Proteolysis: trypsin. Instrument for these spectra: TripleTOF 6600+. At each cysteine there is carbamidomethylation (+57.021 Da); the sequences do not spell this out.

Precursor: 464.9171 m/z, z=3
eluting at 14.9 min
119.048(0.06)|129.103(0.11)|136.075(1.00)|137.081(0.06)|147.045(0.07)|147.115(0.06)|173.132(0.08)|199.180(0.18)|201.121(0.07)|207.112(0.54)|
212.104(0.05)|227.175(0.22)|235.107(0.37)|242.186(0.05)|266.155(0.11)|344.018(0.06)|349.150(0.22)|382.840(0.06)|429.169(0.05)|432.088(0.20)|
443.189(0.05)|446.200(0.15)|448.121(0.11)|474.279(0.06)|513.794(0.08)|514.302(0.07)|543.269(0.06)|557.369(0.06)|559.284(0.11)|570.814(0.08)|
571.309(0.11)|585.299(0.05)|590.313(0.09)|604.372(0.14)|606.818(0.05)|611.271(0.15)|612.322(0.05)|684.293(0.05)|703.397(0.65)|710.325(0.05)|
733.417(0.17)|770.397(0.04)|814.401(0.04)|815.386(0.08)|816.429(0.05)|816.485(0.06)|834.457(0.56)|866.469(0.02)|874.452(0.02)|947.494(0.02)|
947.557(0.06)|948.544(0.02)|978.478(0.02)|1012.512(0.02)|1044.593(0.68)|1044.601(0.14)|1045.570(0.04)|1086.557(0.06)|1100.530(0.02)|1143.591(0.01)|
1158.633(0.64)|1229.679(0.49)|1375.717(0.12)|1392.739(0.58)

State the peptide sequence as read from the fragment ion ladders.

The precursor ion at m/z 464.9171 carries charge 3+, so its neutral mass is 1391.729 Da.

Stepping through the y ions from the C-terminus, beginning from water plus a proton (19.018):
y1 147.115: +128.097 = K
y ion 604.372: +457.257 = an open gap
y ion 733.417: +129.045 = E
y ion 834.457: +101.040 = T
y ion 947.557: +113.100 = L/I
y ion 1044.593: +97.036 = P
y ion 1158.633: +114.040 = N
y ion 1229.679: +71.046 = A
What remains between the final y ion and the whole peptide (MH+)? 163.06 = Y

b series from the N-terminal end, starting value H+ (1.007):
b2 235.107: +234.100 = maybe A + Y, or F + S, or H + P; order not shown
b3 349.150: +114.043 = N
b4 446.200: +97.050 = P
b5 559.284: +113.084 = L/I

Combined: YANPLTE[457.257 Da]K. These steps give only the mass of each gap. Any L could be I.

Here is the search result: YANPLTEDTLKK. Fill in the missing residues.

The gap of 457.257 is DTLK, calculated 457.254.
Peptide mass: 1391.730 Da (calculated).

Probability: 99%
Identified fragments:
- y1-H2O+, 129.103
- imm Y, 136.075
- imm Y isotope, 137.081
- y1+, 147.115
- a2+, 207.112
- internal NP, 212.104
- b2+, 235.107
- internal LK, 242.186
- b3+, 349.150
- b4-NH3+, 429.169
- b4+, 446.200
- y8++, 474.279
- y9-H2O++, 513.794
- b5+, 559.284
- y10-H2O++, 570.814
- y10-NH3++, 571.309
- y5+, 604.372
- y11-NH3++, 606.818
- y6+, 733.417
- y7+, 834.457
- y8+, 947.557
- y9+, 1044.593
- b10-H2O+, 1100.530
- y10+, 1158.633
- y11+, 1229.679
- prec+, 1392.739